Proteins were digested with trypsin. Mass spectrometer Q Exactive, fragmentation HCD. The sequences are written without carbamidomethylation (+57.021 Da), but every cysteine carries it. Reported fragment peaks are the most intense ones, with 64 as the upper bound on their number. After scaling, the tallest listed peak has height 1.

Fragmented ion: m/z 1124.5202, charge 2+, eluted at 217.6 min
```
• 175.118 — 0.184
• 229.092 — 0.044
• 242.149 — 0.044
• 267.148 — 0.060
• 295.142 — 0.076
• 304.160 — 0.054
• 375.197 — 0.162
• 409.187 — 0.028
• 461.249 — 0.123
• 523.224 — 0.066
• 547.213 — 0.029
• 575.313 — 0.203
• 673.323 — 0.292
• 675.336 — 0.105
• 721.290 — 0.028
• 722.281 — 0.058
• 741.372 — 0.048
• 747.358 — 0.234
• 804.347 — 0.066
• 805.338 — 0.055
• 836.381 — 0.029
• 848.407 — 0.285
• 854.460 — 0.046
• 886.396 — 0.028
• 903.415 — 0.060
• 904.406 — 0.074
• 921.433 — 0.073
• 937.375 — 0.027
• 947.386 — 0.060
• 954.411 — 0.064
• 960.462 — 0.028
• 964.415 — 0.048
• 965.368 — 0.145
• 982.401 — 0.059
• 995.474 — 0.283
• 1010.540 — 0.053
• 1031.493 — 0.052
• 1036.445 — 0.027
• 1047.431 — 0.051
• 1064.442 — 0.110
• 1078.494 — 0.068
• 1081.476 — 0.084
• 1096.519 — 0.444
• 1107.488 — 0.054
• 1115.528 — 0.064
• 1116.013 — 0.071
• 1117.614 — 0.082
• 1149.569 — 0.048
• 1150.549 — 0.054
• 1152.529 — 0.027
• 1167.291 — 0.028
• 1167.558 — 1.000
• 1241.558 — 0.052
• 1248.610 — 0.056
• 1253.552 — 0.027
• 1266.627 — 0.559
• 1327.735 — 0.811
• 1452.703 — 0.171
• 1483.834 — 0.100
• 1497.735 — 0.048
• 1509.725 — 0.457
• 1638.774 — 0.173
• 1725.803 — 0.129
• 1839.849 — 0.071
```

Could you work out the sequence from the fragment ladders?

Converting the precursor at m/z 1124.5202 (2+) to neutral mass gives 2247.026 Da.

In the y series, reading runs from the C-terminus and begins at water plus a proton (19.018):
y1 175.118: +156.100 = R
y2 304.160: +129.042 = E
y3 375.197: +71.037 = A
y5 575.313: +200.116 = possibly L/I + S, or T + V (order not shown)
y7 747.358: +172.045 = possibly D + G (order not shown)
y8 848.407: +101.049 = T
y9 995.474: +147.067 = F
y10 1096.519: +101.045 = T
y11 1167.558: +71.039 = A
y12 1266.627: +99.069 = V
y13 1452.703: +186.076 = W
y14 1509.725: +57.022 = G
y15 1638.774: +129.049 = E
y16 1725.803: +87.029 = S
y17 1839.849: +114.046 = N
Between the last y ion and the whole peptide (MH+): 408.18 = an unresolved gap

The b ladder begins at 1.007 (a proton) and is read from the N-terminus:
b2 295.142: +294.135 = tentatively F + F
b3 409.187: +114.045 = N
b4 523.224: +114.037 = N
b? 982.401: +459.177 = an unresolved gap
b? 1081.476: +99.075 = V
b? 1253.552: +172.076 = possibly A + T (order not shown)

So far the sequence reads [294.135 Da]NNSEGWVATFT[172.045 Da][200.116 Da]AER, with masses in place of the unread parts.

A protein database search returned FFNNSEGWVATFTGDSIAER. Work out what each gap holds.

FF accounts for the 294.135 gap (calc. 294.137).
GD accounts for the 172.045 gap (calc. 172.048).
SI accounts for the 200.116 gap (calc. 200.116).
Calculated mass 2247.023 Da; observed 2247.026 Da.

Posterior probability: 99%
Marked peaks: {"175.12": "y1", "304.16": "y2", "375.20": "y3", "575.31": "y5", "747.36": "y7", "848.41": "y8", "995.47": "y9", "1096.52": "y10", "1167.56": "y11", "1266.63": "y12", "1452.70": "y13", "1509.73": "y14", "1638.77": "y15", "1725.80": "y16", "1839.85": "y17", "295.14": "b2", "409.19": "b3", "523.22": "b4", "982.40": "b8", "1081.48": "b9", "1253.55": "b11", "1248.61": "y12-H2O", "721.29": "b6-H2O", "722.28": "b6-NH3", "965.37": "b8-NH3", "1064.44": "b9-NH3", "267.15": "a2", "954.41": "a8", "229.09": "int NN"}